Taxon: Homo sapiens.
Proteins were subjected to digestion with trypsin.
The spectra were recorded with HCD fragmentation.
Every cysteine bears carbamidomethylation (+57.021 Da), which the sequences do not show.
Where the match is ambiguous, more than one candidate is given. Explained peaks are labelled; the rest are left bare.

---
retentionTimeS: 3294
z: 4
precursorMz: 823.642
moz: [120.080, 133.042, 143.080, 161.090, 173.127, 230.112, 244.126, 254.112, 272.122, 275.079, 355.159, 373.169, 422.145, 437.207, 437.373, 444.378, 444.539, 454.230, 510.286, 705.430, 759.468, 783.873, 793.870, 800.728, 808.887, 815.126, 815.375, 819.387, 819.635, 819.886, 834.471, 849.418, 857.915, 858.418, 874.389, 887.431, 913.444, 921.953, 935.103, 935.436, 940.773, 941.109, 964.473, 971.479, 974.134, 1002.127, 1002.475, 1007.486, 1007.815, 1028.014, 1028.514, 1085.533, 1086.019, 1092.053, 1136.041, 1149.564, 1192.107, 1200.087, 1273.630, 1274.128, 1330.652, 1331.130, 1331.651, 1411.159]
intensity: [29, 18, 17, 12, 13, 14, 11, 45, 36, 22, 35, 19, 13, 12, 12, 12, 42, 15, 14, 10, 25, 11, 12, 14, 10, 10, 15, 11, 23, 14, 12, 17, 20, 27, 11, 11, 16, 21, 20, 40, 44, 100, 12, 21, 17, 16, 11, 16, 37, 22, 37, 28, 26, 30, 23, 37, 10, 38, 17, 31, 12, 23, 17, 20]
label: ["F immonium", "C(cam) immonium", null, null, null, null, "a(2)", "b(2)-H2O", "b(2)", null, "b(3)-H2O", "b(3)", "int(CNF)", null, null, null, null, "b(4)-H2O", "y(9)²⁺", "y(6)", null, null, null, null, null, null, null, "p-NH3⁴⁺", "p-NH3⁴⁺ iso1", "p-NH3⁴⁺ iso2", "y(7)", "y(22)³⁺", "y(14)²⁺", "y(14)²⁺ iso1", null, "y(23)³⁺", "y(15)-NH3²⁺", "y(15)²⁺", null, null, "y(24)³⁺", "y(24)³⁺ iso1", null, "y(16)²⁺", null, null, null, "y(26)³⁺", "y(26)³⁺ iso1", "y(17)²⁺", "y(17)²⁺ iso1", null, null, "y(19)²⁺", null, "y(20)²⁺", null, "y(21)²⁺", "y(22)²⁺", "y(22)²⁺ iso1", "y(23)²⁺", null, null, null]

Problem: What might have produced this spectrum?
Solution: (ac)-TQTVCNFTDGALVQHQEWDGKESTITRK (confident)

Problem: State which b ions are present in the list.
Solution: b2 and b3.

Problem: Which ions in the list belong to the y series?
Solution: y6, y7, y9, y14, y15, y16, y17, y19, y20, y21, y22, y23, y24 and y26.

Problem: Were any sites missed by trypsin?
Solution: 2, C-terminal to K21 and R27.